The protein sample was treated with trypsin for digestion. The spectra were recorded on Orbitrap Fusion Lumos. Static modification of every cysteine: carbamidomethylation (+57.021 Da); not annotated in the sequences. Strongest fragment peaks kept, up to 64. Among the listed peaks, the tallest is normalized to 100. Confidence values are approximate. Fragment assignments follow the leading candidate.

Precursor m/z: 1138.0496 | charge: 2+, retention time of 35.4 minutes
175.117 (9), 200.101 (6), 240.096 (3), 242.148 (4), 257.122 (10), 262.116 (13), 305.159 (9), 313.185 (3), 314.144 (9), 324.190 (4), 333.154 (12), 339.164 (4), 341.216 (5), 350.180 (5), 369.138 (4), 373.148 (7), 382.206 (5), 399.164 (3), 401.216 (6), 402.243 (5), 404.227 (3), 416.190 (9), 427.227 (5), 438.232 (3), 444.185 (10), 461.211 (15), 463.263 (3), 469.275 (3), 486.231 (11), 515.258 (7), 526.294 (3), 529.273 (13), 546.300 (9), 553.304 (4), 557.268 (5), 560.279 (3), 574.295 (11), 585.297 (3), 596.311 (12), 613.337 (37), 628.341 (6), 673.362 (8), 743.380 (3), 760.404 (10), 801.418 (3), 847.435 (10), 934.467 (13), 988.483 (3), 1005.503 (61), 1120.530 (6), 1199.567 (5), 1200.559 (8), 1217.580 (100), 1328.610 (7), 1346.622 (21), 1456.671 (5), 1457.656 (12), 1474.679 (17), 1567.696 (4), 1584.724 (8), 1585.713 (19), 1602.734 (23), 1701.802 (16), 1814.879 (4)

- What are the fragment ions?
  175.117  y1 +R
402.243  y4 +GGI
613.337  y6 +PN
760.404  y7 +F
847.435  y8 +S
934.467  y9 +S
1005.503  y10 +A
1120.530  y11 +D
1217.580  y12 +P
1346.622  y13 +E
1474.679  y14 +Q
1602.734  y15 +Q
1701.802  y16 +V
1814.879  y17 +L
262.116  b3 +FGG
333.154  b4 +A
461.211  b5 +Q
574.295  b6 +L
673.362  b7 +V
801.418  b8 +Q
596.311  y6-NH3
743.380  y7-NH3
988.483  y10-NH3
1199.567  y12-H2O
1200.559  y12-NH3
1328.610  y13-H2O
1456.671  y14-H2O
1457.656  y14-NH3
1584.724  y15-H2O
1585.713  y15-NH3
444.185  b5-NH3
557.268  b6-NH3
305.159  a4
546.300  a6
200.101  internal AQ
242.148  internal QL
257.122  internal QQ
313.185  internal AQL
314.144  internal GGAQ
341.216  internal QLV
416.190  internal FPNG
469.275  internal QLVQ

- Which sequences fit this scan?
  FGGAQLVQQEPDASSFPNGGIR, probability 99%

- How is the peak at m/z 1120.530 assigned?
  What appears at m/z 1120.530 is y11, namely the last 11 residues (DASSFPNGGIR), charge 1+.

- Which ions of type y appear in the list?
  y1, y4, y6, y7, y8, y9, y10, y11, y12, y13, y14, y15, y16 and y17.

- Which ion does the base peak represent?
  The peak at m/z 1217.580 is y12: the last 12 residues (PDASSFPNGGIR), charge 1+.